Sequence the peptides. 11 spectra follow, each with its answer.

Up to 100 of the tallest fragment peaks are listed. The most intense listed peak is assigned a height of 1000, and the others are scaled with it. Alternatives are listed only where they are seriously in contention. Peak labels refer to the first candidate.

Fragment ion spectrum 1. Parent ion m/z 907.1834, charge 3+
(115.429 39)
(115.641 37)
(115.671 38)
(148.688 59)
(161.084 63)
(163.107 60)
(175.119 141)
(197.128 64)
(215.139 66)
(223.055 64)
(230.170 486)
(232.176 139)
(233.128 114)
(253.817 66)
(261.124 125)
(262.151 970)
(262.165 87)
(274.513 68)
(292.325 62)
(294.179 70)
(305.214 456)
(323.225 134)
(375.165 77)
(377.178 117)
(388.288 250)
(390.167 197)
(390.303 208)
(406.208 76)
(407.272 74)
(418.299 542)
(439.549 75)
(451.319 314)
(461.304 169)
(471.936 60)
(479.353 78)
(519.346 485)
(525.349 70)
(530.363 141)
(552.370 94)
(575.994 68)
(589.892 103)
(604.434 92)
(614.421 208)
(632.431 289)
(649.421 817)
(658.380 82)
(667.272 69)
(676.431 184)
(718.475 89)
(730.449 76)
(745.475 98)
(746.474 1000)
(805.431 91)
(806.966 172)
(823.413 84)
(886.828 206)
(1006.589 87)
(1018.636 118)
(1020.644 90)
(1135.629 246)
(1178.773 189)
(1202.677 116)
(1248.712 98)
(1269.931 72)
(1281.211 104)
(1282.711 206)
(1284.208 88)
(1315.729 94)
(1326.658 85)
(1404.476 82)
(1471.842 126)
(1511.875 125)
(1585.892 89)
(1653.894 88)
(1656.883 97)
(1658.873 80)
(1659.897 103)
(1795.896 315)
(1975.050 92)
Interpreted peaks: cleaved tag = 305.214; internal NPY = 375.165; internal PYE = 390.167; a1 = 390.303; b1 = 418.299; y1 = 451.319; b2 = 519.346; y2 = 552.370; y5++ = 589.892; a3 = 604.434; b3-H2O = 614.421; b3 = 632.431; y3 = 649.421; a4 = 718.475; b4 = 746.474; b6 = 1006.589; b7 = 1135.629; y5 = 1178.773; b8 = 1248.712
Leading candidate: [+304.2071]-LTINPYEISGC[+45.9877]PK[+304.2071]PTK[+304.2071]
Certainty: 0.90
Lower-ranked matches: -

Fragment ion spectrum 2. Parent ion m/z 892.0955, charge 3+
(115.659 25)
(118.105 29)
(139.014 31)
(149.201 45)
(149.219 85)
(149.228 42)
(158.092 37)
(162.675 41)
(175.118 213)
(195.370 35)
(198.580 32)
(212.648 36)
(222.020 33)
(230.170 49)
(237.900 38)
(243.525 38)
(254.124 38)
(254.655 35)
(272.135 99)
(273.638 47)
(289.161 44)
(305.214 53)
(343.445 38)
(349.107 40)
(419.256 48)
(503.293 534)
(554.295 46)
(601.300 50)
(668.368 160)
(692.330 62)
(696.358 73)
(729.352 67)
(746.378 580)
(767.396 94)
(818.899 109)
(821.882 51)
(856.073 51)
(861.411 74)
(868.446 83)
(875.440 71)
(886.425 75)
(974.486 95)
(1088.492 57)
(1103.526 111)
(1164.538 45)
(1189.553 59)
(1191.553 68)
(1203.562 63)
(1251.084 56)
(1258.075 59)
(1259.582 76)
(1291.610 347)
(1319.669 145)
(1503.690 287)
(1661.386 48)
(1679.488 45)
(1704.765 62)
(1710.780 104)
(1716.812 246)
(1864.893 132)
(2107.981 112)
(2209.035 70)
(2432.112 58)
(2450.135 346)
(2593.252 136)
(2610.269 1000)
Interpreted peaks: y1-NH3 = 158.092; y1 = 175.118; y2-NH3 = 272.135; y2 = 289.161; cleaved tag = 305.214; b1 = 419.256; y4 = 503.293; a3 = 668.368; b9++ = 692.330; b3 = 696.358; y6-NH3 = 729.352; y6 = 746.378; b4 = 767.396; y14-NH3++ = 821.882; y7 = 861.411; b5 = 868.446; parent-NH3+++ = 886.425; y8 = 974.486; y9 = 1103.526; y11 = 1291.610; b9-CH4SO = 1319.669; y13 = 1503.690; b14-CH4SO = 1864.893; b16-CH4SO = 2107.981; b17-CH4SO = 2209.035
Leading candidate: (+304.21)-NNYATM(+15.99)RPDSTEIDQDTINR
Certainty: 0.99
Lower-ranked matches: -
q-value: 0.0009

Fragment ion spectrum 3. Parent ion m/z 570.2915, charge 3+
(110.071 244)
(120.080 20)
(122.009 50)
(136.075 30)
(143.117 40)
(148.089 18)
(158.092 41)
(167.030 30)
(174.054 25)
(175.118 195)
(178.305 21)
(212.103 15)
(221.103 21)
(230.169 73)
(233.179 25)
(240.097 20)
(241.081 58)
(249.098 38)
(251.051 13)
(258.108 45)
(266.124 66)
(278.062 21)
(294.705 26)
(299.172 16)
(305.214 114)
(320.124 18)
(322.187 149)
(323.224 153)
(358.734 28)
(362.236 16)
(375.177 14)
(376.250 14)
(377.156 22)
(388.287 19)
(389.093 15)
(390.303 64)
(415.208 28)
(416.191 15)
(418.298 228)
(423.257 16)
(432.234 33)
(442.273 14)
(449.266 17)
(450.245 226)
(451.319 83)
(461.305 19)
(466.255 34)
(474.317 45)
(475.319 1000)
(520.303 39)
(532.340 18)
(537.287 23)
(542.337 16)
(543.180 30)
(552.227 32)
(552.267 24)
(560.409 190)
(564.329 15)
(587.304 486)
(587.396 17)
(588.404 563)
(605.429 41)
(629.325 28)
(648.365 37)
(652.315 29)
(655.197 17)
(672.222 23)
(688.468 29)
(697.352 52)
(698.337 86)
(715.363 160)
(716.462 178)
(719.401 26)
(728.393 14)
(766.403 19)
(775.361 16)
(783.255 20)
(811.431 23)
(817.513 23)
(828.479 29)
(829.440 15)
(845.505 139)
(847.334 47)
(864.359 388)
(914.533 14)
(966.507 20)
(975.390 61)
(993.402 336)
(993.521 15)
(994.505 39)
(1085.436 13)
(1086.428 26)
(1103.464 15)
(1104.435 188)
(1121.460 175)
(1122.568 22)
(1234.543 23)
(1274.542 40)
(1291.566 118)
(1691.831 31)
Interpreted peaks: imm H = 110.071; imm F = 120.080; y1-NH3 = 158.092; y1 = 175.118; internal QE-H2O = 240.097; internal QE = 258.108; internal QH = 266.124; internal C[+45.9877]Q = 278.062; internal GIQ = 299.172; cleaved tag = 305.214; y2 = 322.187; a1 = 390.303; b1 = 418.298; y3-H2O = 432.234; y3 = 450.245; b2 = 475.319; internal C[+45.9877]QHQ = 543.180; y8-H2O++ = 552.227; a3 = 560.409; y4 = 587.304; b3 = 588.404; a4 = 688.468; y5-NH3 = 698.337; y5 = 715.363; b4 = 716.462; a5 = 817.513; b5-NH3 = 828.479; b5 = 845.505; y6-NH3 = 847.334; y6 = 864.359; a6 = 966.507; y7-H2O = 975.390; y7 = 993.402; b6 = 994.505; y8-NH3 = 1104.435; y8 = 1121.460; b7 = 1122.568; y9 = 1234.543; y10-NH3 = 1274.542; y10 = 1291.566
Leading candidate: [+304.2071]-LGIQEC[+45.9877]QHQFR
Certainty: 0.90
Lower-ranked matches: -

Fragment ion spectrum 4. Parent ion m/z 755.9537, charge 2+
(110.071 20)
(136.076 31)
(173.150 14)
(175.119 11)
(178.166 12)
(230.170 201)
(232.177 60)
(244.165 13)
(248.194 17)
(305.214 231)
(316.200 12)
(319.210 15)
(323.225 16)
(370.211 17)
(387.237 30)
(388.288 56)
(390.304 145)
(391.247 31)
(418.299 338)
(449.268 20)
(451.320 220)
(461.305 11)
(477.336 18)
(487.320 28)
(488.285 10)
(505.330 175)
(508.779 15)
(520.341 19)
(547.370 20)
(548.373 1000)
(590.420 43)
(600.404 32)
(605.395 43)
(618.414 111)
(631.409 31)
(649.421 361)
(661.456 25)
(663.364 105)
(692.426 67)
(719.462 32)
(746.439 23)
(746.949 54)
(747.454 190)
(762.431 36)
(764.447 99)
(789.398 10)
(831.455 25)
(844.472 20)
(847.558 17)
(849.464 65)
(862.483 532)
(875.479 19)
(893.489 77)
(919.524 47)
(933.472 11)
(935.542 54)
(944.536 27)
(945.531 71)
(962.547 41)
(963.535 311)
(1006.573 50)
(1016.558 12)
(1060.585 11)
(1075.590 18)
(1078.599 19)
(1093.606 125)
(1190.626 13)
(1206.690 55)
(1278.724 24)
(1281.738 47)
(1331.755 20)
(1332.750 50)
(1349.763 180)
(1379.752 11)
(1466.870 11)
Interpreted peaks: cleaved tag = 305.214; a1 = 390.304; b1 = 418.299; y1 = 451.320; a2 = 477.336; b2-H2O = 487.320; b2 = 505.330; y2 = 548.373; a3 = 590.420; b3-H2O = 600.404; b3 = 618.414; y3-H2O = 631.409; y3 = 649.421; a4 = 719.462; y4-H2O = 746.439; parent-H2O++ = 746.949; b4 = 747.454; y4 = 764.447; b5-H2O = 844.472; b5 = 862.483; y5-H2O = 875.479; y5 = 893.489; a6 = 935.542; b6 = 963.535; y6 = 1006.573; b7 = 1060.585; y7-H2O = 1075.590; y7 = 1093.606
Leading candidate: (+304.21)-LSLEDTPK(+304.21)
Certainty: 0.99
Lower-ranked matches: -
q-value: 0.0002

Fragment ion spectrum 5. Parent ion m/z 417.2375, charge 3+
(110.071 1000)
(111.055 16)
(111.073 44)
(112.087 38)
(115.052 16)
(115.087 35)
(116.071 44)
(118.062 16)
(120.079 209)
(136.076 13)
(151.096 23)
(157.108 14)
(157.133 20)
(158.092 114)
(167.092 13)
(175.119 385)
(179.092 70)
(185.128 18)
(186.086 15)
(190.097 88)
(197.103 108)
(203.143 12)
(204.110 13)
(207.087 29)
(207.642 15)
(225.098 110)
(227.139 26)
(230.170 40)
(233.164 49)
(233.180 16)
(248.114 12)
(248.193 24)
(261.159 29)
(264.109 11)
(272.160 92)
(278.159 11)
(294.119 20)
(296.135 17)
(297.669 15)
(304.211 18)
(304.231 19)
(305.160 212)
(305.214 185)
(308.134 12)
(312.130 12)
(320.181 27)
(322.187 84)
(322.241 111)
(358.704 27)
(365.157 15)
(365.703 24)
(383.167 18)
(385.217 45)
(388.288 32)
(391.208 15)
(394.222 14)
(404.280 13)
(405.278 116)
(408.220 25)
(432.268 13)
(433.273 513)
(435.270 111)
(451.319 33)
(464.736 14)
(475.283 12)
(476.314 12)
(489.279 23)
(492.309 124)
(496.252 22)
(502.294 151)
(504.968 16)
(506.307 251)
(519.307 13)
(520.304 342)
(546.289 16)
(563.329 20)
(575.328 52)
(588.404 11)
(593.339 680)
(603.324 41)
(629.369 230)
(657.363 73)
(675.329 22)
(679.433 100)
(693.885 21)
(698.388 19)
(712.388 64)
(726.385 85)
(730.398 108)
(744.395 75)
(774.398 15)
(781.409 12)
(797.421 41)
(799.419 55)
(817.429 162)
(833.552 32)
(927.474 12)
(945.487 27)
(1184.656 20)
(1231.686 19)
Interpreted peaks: imm H = 110.071; imm H isotope = 111.073; imm R-NH3 = 112.087; imm F = 120.079; y1-H2O = 157.108; internal AL-CO = 157.133; y1-NH3 = 158.092; y1 = 175.119; internal AL = 185.128; internal SH-CO = 197.103; internal SH-H2O = 207.087; internal SH = 225.098; internal LF-CO = 233.164; internal LF = 261.159; internal SAL = 272.160; internal SHS-H2O = 294.119; internal HSA = 296.135; y2-NH3 = 305.160; cleaved tag = 305.214; internal SHS = 312.130; b3-H2O++ = 320.181; y2 = 322.187; y6++ = 365.703; internal SHSA = 383.167; a1 = 405.278; b5++ = 408.220; b1 = 433.273; y3 = 435.270; y4-NH3 = 489.279; a2 = 492.309; b2-H2O = 502.294; y4 = 506.307; b2 = 520.304; y5-H2O = 575.328; y5 = 593.339; a3 = 629.369; b3 = 657.363; y6-H2O = 712.388; b4-H2O = 726.385; y6 = 730.398; b4 = 744.395; b5-H2O = 797.421; y7-H2O = 799.419; y7 = 817.429
Leading candidate: (+304.21)-QSHSALFR
Certainty: 0.99
Lower-ranked matches: -
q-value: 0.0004

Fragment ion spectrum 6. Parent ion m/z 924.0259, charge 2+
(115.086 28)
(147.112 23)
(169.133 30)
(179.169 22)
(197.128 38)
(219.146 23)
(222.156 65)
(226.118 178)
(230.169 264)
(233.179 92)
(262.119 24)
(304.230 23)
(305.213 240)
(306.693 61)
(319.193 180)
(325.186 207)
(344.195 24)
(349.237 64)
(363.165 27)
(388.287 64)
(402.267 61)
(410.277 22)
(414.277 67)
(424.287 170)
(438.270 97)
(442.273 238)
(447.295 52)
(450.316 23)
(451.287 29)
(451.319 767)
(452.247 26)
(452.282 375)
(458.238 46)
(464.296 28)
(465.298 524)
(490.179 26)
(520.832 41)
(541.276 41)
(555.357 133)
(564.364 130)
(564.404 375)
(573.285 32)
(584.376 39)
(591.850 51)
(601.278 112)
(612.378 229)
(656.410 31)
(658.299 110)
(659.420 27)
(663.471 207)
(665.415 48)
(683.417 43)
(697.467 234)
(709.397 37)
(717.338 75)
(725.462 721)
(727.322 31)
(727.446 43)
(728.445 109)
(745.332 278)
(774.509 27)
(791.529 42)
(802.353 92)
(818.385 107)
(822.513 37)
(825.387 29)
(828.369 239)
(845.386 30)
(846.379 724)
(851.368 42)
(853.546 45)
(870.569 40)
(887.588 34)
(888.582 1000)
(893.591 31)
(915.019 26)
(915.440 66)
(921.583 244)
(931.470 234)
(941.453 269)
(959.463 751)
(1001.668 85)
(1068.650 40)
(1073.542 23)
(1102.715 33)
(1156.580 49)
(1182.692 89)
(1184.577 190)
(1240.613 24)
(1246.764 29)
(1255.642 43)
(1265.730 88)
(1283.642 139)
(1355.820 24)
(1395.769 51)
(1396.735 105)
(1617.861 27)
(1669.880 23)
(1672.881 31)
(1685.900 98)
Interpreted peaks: internal PQ = 226.118; cleaved tag = 305.213; internal PQV = 325.186; a1 = 424.287; internal LPQV = 438.270; y1 = 451.319; b1 = 452.282; y2 = 564.404; a2 = 573.285; b2 = 601.278; b3 = 658.299; y3 = 663.471; a4 = 717.338; b4-H2O = 727.322; b4 = 745.332; y4-NH3 = 774.509; y4 = 791.529; a5 = 818.385; b5-H2O = 828.369; b5 = 846.379; y5 = 888.582; parent-H2O++ = 915.019; a6 = 931.470; b6-H2O = 941.453; b6 = 959.463; y6 = 1001.668; y7 = 1102.715; a8 = 1156.580; b8 = 1184.577; y9 = 1246.764; a9 = 1255.642; b9 = 1283.642; y10 = 1395.769; b10 = 1396.735
Leading candidate: [+304.2071]-FC[+45.9877]GSTLPQVIK[+304.2071]
Certainty: 0.90
Lower-ranked matches: -

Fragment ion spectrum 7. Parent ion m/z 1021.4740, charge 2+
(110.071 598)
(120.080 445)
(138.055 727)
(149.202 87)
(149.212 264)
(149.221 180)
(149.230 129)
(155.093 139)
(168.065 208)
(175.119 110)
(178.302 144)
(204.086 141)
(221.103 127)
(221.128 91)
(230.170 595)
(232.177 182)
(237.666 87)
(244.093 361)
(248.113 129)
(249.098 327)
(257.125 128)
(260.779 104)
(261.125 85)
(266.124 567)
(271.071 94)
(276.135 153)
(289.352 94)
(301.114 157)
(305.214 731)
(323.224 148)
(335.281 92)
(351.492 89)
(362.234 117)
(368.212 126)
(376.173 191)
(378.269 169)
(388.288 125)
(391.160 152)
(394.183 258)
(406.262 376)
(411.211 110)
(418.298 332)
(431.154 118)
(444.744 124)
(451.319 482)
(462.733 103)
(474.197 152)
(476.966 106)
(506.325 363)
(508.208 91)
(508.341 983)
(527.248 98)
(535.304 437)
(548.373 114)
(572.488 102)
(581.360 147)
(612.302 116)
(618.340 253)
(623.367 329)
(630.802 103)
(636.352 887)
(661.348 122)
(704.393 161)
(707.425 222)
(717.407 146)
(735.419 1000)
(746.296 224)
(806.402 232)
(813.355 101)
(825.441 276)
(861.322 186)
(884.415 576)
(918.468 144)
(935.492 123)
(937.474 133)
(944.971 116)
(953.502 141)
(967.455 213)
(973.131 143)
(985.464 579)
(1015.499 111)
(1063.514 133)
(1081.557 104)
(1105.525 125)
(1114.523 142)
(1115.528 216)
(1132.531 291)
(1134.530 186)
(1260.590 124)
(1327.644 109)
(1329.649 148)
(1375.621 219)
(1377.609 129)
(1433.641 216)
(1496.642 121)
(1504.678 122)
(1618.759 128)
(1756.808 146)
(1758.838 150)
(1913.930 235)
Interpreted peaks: y1 = 175.119; cleaved tag = 305.214; b1 = 418.298; y6 = 746.296; y7 = 861.322; b6-H2O = 935.492; b6 = 953.502
Leading candidate: [+304.2071]-LLM[+15.9949]M[+15.9949]AGIDDC[+45.9877]YTSAR
Certainty: 0.90
Lower-ranked matches: -

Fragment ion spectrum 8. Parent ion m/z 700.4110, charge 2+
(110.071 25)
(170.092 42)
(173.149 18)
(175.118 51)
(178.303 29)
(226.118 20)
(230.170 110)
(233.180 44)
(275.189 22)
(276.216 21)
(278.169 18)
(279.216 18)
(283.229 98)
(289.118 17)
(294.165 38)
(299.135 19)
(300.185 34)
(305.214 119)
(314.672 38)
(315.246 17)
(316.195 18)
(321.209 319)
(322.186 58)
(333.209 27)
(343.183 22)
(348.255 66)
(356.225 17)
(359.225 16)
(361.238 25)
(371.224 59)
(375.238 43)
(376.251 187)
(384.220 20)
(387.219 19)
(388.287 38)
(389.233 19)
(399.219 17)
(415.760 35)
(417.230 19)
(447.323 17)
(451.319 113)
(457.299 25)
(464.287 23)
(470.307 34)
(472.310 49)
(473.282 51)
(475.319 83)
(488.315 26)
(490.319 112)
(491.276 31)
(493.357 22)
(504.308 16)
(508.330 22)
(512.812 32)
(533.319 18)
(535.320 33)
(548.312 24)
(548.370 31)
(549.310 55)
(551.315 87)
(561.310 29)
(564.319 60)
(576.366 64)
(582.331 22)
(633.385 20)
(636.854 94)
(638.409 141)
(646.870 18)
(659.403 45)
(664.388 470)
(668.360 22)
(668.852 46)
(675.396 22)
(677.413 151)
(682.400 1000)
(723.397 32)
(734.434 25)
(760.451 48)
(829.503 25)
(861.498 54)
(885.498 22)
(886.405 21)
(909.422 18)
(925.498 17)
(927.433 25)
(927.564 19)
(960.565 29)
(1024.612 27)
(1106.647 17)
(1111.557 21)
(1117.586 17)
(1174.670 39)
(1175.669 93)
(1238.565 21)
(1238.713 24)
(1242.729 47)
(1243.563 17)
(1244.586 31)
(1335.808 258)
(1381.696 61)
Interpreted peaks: cleaved tag = 305.214; a1 = 348.255; b1 = 376.251; a2 = 447.323; y1 = 451.319; b2 = 475.319; a3 = 548.370; b3 = 576.366; y3-H2O = 659.403; y3 = 677.413; b4 = 723.397; y4-CH4SO = 760.451; y5-CH4SO = 861.498; b6-CH4SO = 885.498; y5 = 925.498; y6-CH4SO = 960.565
Leading candidate: (+304.21)-AVTM(+15.99)PEK(+304.21)
Certainty: 0.90
Lower-ranked matches: -
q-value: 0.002

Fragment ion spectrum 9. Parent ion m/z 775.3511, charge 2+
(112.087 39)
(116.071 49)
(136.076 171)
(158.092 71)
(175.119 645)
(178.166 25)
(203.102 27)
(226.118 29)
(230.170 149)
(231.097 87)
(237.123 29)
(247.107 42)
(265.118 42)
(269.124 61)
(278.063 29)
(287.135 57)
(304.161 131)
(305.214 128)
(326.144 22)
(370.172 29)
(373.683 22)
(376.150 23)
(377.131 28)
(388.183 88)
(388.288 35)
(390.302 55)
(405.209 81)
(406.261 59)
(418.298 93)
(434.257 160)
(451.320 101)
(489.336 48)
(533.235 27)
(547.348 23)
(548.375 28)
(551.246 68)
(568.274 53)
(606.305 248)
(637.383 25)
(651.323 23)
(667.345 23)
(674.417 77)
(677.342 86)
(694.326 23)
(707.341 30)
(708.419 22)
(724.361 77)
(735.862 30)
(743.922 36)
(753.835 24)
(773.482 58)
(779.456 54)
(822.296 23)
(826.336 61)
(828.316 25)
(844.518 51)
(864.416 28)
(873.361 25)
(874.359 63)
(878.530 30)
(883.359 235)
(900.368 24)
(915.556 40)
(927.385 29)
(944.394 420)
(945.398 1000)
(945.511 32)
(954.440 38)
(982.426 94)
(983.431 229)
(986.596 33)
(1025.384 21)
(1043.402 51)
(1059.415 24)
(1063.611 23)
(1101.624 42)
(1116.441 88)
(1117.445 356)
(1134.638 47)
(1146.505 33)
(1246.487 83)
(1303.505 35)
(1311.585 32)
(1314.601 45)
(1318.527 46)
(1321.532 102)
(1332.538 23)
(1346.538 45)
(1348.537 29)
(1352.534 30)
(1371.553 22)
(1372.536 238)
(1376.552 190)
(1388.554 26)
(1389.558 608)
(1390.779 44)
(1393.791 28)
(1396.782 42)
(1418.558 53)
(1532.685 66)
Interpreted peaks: imm R-NH3 = 112.087; imm Y = 136.076; y1-NH3 = 158.092; y1 = 175.119; internal AC[+45.9877]G = 278.063; y2-NH3 = 287.135; y2 = 304.161; cleaved tag = 305.214; internal AC[+45.9877]GV = 377.131; y3-NH3 = 388.183; y3 = 405.209; a1 = 406.261; b1 = 434.257; y4-NH3 = 551.246; y4 = 568.274; b3 = 606.305; y5 = 667.345; b4 = 677.342; y6-NH3 = 707.341; y6 = 724.361; b5 = 826.336; y7 = 873.361; b6 = 883.359; y8 = 944.394; b7 = 982.426; y9 = 1059.415; y10 = 1116.441
Leading candidate: [+304.2071]-EGDAC[+45.9877]GVYTER
Certainty: 0.90
Lower-ranked matches: -

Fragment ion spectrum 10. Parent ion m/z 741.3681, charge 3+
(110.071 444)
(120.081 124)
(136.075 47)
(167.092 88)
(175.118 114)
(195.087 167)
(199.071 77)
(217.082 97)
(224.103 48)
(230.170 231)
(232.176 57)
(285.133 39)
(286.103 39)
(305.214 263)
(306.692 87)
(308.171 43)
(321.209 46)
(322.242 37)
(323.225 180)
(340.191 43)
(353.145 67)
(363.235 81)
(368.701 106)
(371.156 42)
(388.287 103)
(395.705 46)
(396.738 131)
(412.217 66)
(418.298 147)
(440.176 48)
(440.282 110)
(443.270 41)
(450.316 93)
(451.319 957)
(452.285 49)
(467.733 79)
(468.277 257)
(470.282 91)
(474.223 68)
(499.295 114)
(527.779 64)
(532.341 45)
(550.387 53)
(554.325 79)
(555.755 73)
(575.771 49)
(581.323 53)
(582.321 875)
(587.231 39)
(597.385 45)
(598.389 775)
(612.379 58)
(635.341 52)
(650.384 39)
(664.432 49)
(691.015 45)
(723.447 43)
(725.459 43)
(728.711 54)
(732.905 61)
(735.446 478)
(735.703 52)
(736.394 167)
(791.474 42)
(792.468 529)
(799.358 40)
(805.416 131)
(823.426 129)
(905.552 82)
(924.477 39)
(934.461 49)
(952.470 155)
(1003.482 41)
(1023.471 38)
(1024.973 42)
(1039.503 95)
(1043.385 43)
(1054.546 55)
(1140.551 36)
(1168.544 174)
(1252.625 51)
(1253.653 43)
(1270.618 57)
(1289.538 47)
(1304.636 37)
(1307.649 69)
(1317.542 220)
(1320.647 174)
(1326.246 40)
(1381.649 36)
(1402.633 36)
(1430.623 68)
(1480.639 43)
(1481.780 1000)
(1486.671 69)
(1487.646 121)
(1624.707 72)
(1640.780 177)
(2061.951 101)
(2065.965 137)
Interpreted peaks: imm H = 110.071; imm F = 120.081; imm Y = 136.075; internal GH-CO = 167.092; internal GH = 195.087; internal SE-H2O = 199.071; internal SE = 217.082; internal HF = 285.133; cleaved tag = 305.214; internal IGH = 308.171; internal PGSE = 371.156; y4++ = 396.738; a1 = 440.282; y1 = 451.319; b1 = 468.277; y6++ = 527.779; a2 = 554.325; b2 = 582.321; internal PGSESE = 587.231; y2 = 598.389; y3 = 735.446; b4 = 736.394; y4 = 792.468; b5-H2O = 805.416; b5 = 823.426; y5 = 905.552; a6 = 924.477; b6-H2O = 934.461; b6 = 952.470; b7 = 1039.503; y6 = 1054.546; a8 = 1140.551; b8 = 1168.544; y8 = 1270.618; a9 = 1289.538; b9 = 1317.542; y9-H2O = 1381.649; a10 = 1402.633; b10 = 1430.623; b11 = 1487.646; b12 = 1624.707; y12 = 1640.780
Leading candidate: [+304.2071]-YNPGSESEC[+45.9877]IGHFK[+304.2071]
Certainty: 0.90
Lower-ranked matches: -

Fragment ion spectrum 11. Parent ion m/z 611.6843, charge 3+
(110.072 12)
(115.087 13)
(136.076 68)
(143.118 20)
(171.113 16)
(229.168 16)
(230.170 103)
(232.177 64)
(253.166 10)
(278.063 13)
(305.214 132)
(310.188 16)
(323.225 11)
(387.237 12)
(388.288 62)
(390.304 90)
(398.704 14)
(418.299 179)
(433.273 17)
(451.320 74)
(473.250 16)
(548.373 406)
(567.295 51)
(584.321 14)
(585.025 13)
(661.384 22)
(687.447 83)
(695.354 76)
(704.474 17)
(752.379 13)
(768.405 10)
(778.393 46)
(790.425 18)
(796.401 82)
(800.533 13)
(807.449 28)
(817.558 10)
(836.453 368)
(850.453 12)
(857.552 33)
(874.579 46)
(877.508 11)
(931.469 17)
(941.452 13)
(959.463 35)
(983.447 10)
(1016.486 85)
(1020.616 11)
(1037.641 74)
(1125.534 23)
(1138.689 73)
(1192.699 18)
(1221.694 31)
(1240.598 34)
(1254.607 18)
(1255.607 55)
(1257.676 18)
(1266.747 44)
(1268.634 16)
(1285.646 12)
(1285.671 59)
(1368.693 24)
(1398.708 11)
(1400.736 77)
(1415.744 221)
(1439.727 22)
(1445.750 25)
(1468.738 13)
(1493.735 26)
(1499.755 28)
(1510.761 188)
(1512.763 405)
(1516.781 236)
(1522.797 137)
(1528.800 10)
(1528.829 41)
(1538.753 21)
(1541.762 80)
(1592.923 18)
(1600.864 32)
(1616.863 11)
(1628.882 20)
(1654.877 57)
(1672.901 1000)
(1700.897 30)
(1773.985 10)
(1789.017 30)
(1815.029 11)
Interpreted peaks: imm Y = 136.076; cleaved tag = 305.214; a1 = 390.304; b1 = 418.299; y1 = 451.320; y2 = 548.373; b2 = 567.295; y3-NH3 = 687.447; b3 = 695.354; y3 = 704.474; a4 = 768.405; b4-H2O = 778.393; b4 = 796.401; y4-NH3 = 800.533; y4 = 817.558; y5-NH3 = 857.552; y5 = 874.579; a5 = 931.469; b5-H2O = 941.452; b5 = 959.463; b6 = 1016.486; y6-NH3 = 1020.616; y6 = 1037.641; y7 = 1138.689; a8 = 1257.676; y8 = 1266.747; b8-NH3 = 1268.634; b8 = 1285.671; y9-NH3 = 1398.708; y9 = 1415.744
Leading candidate: [+304.2071]-IC[+45.9877]QTYGLRPK[+304.2071]
Certainty: 0.90
Lower-ranked matches: -

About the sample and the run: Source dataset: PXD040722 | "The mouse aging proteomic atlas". Sample origin: Mus musculus. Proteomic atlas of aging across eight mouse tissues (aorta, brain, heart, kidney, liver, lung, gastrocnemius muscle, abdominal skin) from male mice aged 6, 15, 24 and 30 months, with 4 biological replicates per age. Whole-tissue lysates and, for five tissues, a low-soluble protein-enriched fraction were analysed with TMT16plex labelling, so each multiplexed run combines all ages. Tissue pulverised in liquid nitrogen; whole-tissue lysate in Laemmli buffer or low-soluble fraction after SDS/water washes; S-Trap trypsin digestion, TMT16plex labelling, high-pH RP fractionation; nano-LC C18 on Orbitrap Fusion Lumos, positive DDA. The enzyme used for digestion was trypsin. MS used: Orbitrap Fusion Lumos.